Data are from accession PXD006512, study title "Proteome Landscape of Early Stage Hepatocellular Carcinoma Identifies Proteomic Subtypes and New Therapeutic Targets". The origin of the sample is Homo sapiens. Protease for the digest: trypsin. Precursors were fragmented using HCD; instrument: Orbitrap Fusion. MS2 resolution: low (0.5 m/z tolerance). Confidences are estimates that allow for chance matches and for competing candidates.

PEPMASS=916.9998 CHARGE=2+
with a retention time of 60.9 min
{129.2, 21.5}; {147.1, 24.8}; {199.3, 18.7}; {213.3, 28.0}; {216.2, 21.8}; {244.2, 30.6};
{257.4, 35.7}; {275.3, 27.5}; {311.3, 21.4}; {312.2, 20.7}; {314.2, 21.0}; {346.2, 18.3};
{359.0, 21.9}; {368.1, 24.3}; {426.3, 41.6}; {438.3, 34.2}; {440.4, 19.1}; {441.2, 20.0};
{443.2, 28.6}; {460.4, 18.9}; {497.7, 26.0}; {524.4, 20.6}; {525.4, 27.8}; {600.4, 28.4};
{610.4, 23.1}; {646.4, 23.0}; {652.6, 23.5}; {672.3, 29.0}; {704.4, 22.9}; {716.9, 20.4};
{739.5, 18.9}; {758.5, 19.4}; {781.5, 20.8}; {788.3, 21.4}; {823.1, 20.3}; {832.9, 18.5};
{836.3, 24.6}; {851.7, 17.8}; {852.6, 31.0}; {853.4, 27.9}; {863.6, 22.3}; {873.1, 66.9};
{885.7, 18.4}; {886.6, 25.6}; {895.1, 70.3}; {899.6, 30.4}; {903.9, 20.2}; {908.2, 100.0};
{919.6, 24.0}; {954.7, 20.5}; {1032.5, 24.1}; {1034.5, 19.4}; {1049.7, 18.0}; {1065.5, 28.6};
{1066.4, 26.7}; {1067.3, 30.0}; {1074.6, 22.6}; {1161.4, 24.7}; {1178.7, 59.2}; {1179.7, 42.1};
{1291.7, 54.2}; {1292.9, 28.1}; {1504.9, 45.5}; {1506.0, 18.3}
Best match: QSIGGVILFHETLYQK
Assignment confidence: firm, 99%
Other contenders: none
Modified residues: none
Calculated mass: 1831.9832 Da
Precursor error: +1.0 ppm
Backbone bonds with an ion: 10 of 15
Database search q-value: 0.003
Protein: Fructose-bisphosphate aldolase B (ALDOB, P05062)
Species: Homo sapiens
Measured neutral mass: 1831.985 Da
Stretches of unproven order: Q1-S2, F9-H10, E11-L13
Interpreted peaks:
{129.2, 21.5} y1-H2O; {147.1, 24.8} y1; {199.3, 18.7} ?; {213.3, 28.0} ?; {216.2, 21.8} b2; {244.2, 30.6} ?;
{257.4, 35.7} ?; {275.3, 27.5} y2; {311.3, 21.4} b3-H2O; {312.2, 20.7} ?; {314.2, 21.0} ?; {346.2, 18.3} ?;
{359.0, 21.9} ?; {368.1, 24.3} ?; {426.3, 41.6} ?; {438.3, 34.2} y3; {440.4, 19.1} ?; {441.2, 20.0} ?;
{443.2, 28.6} b5; {460.4, 18.9} ?; {497.7, 26.0} ?; {524.4, 20.6} b6-H2O or y8-H2O^2+; {525.4, 27.8} ?; {600.4, 28.4} ?;
{610.4, 23.1} ?; {646.4, 23.0} y10^2+; {652.6, 23.5} ?; {672.3, 29.0} ?; {704.4, 22.9} ?; {716.9, 20.4} ?;
{739.5, 18.9} ?; {758.5, 19.4} ?; {781.5, 20.8} y6; {788.3, 21.4} ?; {823.1, 20.3} ?; {832.9, 18.5} ?;
{836.3, 24.6} ?; {851.7, 17.8} ?; {852.6, 31.0} ?; {853.4, 27.9} ?; {863.6, 22.3} ?; {873.1, 66.9} ?;
{885.7, 18.4} ?; {886.6, 25.6} ?; {895.1, 70.3} ?; {899.6, 30.4} ?; {903.9, 20.2} ?; {908.2, 100.0} p-H2O^2+;
{919.6, 24.0} ?; {954.7, 20.5} ?; {1032.5, 24.1} ?; {1034.5, 19.4} ?; {1049.7, 18.0} ?; {1065.5, 28.6} y8;
{1066.4, 26.7} ?; {1067.3, 30.0} ?; {1074.6, 22.6} ?; {1161.4, 24.7} ?; {1178.7, 59.2} y9; {1179.7, 42.1} y9 13C;
{1291.7, 54.2} y10; {1292.9, 28.1} y10 13C; {1504.9, 45.5} y13; {1506.0, 18.3} y13 13C